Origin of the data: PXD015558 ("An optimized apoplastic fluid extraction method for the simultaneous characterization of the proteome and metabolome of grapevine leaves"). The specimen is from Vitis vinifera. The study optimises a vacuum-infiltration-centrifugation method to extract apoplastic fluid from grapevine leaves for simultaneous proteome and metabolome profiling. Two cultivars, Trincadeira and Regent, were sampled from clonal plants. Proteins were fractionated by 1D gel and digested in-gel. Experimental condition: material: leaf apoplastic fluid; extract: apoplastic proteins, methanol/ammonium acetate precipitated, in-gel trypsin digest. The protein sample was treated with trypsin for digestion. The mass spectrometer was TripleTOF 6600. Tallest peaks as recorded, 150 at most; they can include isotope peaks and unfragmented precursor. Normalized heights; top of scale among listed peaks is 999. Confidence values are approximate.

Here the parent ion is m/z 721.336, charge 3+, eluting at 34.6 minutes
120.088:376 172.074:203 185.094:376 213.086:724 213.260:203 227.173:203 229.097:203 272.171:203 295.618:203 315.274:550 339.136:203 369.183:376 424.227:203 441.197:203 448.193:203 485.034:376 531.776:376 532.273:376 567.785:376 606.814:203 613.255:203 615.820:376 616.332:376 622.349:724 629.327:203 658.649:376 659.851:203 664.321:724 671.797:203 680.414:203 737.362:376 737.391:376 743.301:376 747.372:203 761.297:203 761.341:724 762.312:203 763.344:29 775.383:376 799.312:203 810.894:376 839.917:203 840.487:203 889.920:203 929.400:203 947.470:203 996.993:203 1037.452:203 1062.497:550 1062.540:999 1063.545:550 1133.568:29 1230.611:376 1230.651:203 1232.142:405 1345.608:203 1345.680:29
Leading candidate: GNPDTGAGFDPAPDIDHVNPR
Match confidence: high
Alternatives: n/a
Mods: none
Theoretical neutral mass: 2160.9825 Da
Share of listed intensity explained: 47%
Bond coverage: 12 of 20
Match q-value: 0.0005
Fragment ions:
- b(2), 172.07
- y(3)-NH3(2+), 185.09
- y(2), 272.17
- y(6)(2+), 369.18
- PDID internal, 441.20
- y(9)(2+), 531.78
- y(9)(2+) iso1, 532.27
- y(11)-H2O(2+), 606.81
- b(7), 613.26
- y(11)(2+), 615.82
- y(11)(2+) iso1, 616.33
- y(5), 622.35
- y(12)-H2O(2+), 664.32
- y(6), 737.36
- y(14)(2+), 775.38
- b(9)-H2O, 799.31
- y(15)(2+), 810.89
- y(17)(2+), 889.92
- y(18)(2+), 947.47
- y(9), 1062.54
- y(9) iso1, 1063.55
- y(10), 1133.57
- y(11), 1230.61
- y(12), 1345.68